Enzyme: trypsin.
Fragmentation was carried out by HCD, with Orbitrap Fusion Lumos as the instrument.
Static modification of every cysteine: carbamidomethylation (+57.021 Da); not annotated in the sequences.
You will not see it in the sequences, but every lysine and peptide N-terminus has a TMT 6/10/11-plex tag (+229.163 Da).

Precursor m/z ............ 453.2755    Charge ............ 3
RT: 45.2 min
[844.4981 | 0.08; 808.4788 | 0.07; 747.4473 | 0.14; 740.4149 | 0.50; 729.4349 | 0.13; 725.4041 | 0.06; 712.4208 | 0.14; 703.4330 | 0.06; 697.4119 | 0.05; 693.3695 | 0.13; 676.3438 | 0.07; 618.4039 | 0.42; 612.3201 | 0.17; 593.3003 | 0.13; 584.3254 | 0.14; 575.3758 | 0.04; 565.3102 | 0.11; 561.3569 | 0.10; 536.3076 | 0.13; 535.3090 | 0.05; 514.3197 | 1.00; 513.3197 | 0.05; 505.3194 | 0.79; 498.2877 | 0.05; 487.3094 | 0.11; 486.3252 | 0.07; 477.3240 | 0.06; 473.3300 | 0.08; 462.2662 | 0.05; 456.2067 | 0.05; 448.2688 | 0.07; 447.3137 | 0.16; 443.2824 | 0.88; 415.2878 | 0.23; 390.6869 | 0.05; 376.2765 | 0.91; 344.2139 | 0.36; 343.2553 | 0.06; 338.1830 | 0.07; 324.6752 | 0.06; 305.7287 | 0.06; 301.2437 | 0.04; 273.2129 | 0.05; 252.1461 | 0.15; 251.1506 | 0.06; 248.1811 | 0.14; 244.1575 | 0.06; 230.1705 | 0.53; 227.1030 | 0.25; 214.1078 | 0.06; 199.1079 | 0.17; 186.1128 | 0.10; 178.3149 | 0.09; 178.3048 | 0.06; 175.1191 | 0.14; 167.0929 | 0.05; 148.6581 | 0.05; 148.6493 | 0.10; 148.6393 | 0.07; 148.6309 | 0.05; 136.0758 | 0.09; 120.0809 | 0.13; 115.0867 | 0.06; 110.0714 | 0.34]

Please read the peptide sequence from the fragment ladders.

The precursor is at m/z 453.2755, its charge is 3+, and its neutral mass is 1356.805 Da.

Reading from the C-terminal end, the y series starts at water plus a proton (19.018):
y1 376.2765: +357.2587 = K(+229.16)
y2 505.3194: +129.0429 = E
y3 618.4039: +113.0845 = L/I
y4 747.4473: +129.0434 = E
y5 844.4981: +97.0508 = P
MH+ - last y ion: 513.31 = a gap that fits Q + R, after taking off the terminal +229.16 (order open)

b ladder (N-terminus first), start = proton (1.007):
b1 344.2139: +343.2066 = N with the terminal +229.16
b2 443.2824: +99.0685 = V
b3 514.3197: +71.0373 = A
b5 740.4149: +226.0952 = a gap that fits E + P (order open)
Remaining mass between the last b ion and MH+ - H2O: 599.39 = a gap (residues unknown)

The assignment is NVAPEIEK, and calculation gives its mass as 1356.802 Da. These steps cannot tell L from I.

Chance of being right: 0.99
Ions assigned: 199.1079 is PE-CO internal, 227.1030 is PE internal, 230.1705 is tag ion, 244.1575 is y(2)-H2O^2+, 344.2139 is b(1), 376.2765 is y(1), 415.2878 is a(2), 443.2824 is b(2), 486.3252 is a(3), 487.3094 is y(2)-H2O, 505.3194 is y(2), 514.3197 is b(3), 618.4039 is y(3), 712.4208 is a(5), 729.4349 is y(4)-H2O, 740.4149 is b(5), 747.4473 is y(4), 844.4981 is y(5)